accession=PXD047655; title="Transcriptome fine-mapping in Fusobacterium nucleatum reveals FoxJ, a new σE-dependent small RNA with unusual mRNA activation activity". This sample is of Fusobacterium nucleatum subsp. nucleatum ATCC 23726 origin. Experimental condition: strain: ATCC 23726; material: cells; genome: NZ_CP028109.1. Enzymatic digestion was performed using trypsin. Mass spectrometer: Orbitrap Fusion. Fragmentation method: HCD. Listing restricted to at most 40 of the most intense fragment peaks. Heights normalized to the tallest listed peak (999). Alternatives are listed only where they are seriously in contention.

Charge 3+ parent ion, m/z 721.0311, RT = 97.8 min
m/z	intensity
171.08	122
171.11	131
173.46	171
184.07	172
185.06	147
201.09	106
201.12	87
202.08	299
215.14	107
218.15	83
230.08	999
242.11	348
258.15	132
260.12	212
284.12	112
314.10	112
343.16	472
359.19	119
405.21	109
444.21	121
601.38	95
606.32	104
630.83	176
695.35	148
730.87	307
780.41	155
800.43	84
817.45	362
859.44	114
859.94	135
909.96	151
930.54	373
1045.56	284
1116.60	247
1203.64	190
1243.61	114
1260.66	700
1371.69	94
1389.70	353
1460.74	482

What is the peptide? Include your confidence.
#1 NDITSAVAEGSADISERLNAK (99%)

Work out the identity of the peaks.
y2 at 218.15, y5 at 601.38, y7 at 817.45, y8 at 930.54, y9 at 1045.56, y10 at 1116.60, y11 at 1203.64, y12 at 1260.66, y12++ at 630.83, y13 at 1389.70, y13++ at 695.35, y14 at 1460.74, y14++ at 730.87, y15++ at 780.41, y17++ at 859.44, y18++ at 909.96, b2 at 230.08, b3 at 343.16, b4 at 444.21, y2-NH3 at 201.12, y7-NH3 at 800.43, y13-H2O at 1371.69, a2 at 202.08, AV internal at 171.11, AE internal at 201.09, IT internal at 215.14, TSA-H2O internal at 242.11, SAV internal at 258.15, TSA internal at 260.12, TSAV internal at 359.19, y17++ isotope at 859.94

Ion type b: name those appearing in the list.
b2, b3 and b4.

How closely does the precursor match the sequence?
The theoretical m/z is 721.0292, which gives an error of +2.6 ppm.